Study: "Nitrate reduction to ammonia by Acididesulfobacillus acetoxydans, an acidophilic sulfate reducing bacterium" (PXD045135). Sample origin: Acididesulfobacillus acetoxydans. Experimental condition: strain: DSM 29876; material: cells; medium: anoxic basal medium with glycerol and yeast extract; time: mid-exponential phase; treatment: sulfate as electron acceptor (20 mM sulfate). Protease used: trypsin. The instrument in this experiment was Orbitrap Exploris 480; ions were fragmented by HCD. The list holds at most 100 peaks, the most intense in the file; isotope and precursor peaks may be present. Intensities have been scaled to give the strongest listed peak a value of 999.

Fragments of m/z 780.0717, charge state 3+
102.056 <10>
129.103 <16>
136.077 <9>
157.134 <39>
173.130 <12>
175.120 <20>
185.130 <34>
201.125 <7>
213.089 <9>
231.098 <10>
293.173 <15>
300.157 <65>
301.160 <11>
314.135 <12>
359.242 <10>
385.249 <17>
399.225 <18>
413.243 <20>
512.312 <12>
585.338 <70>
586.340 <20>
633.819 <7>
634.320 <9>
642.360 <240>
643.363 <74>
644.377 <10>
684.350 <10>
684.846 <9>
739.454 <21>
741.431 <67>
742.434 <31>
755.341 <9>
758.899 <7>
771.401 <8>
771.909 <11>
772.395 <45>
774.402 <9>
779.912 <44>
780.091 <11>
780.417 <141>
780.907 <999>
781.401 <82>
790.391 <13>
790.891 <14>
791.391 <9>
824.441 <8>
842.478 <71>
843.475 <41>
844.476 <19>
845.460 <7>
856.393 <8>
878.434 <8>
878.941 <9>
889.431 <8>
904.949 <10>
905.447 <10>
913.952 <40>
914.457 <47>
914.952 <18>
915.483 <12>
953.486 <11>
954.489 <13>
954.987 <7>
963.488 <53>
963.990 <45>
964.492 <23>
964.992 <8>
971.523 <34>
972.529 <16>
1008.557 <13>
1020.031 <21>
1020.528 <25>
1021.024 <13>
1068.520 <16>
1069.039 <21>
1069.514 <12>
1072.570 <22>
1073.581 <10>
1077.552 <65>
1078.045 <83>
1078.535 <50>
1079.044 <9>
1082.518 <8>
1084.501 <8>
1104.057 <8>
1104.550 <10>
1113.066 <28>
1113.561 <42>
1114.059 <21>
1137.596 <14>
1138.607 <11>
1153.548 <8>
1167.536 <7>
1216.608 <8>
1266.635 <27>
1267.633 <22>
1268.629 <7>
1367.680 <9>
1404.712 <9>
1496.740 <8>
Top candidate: IADLVARGPDEETETVGPEIAR, 99%
PTMs: none
Elemental formula: C99H164N28O37
Precursor error: +5.2 ppm
Cleavages seen: 17 of 21
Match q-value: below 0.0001
From protein: Probable septum site-determining protein MinC (minC, A0A8S0WKK3)
Organism: Acididesulfobacillus acetoxydans
Precursor neutral mass: 2337.193 Da
Marked peaks: 175.120 y(1); 359.242 y(3); 585.338 y(5); 293.173 y(5)^2+; 642.360 y(6); 741.431 y(7); 842.478 y(8); 971.523 y(9); 1072.570 y(10); 878.434 y(16)^2+; 913.952 y(17)^2+; 963.488 y(18)^2+; 1020.031 y(19)^2+; 1077.552 y(20)^2+; 1113.066 y(21)^2+; 185.130 b(2); 300.157 b(3); 413.243 b(4); 512.312 b(5); 739.454 b(7); 1008.557 b(10); 1137.596 b(11); 1266.635 b(12); 633.819 b(12)^2+; 1367.680 b(13); 684.350 b(13)^2+; 1496.740 b(14); 954.489 y(9)-NH3; 904.949 y(17)-H2O^2+; 1069.039 y(20)-NH3^2+; 1104.057 y(21)-H2O^2+; 790.391 b(15)-H2O^2+; 157.134 a(2); 385.249 a(4); 774.402 p-NH3^3+; 173.130 int TV-CO; 201.125 int TV; 213.089 int PD; 231.098 int ET; 399.225 int ADLV; 102.056 immonium E; 301.160 b(3) 13C; 586.340 y(5) 13C; 634.320 b(12)^2+ 13C; 643.363 y(6) 13C; 684.846 b(13)^2+ 13C; 742.434 y(7) 13C; 790.891 b(15)-H2O^2+ 13C; 791.391 b(15)-H2O^2+ 13C2; 843.475 y(8) 13C; 844.476 y(8) 13C2; 878.941 y(16)^2+ 13C; 905.447 y(17)-H2O^2+ 13C; 914.457 y(17)^2+ 13C; 914.952 y(17)^2+ 13C2; 963.990 y(18)^2+ 13C; 964.492 y(18)^2+ 13C2; 964.992 y(18)^2+ 13C3; 972.529 y(9) 13C; 1020.528 y(19)^2+ 13C; 1021.024 y(19)^2+ 13C2; 1073.581 y(10) 13C; 1078.045 y(20)^2+ 13C; 1104.550 y(21)-H2O^2+ 13C; 1113.561 y(21)^2+ 13C; 1114.059 y(21)^2+ 13C2; 1138.607 b(11) 13C; 1267.633 b(12) 13C; 1268.629 b(12) 13C2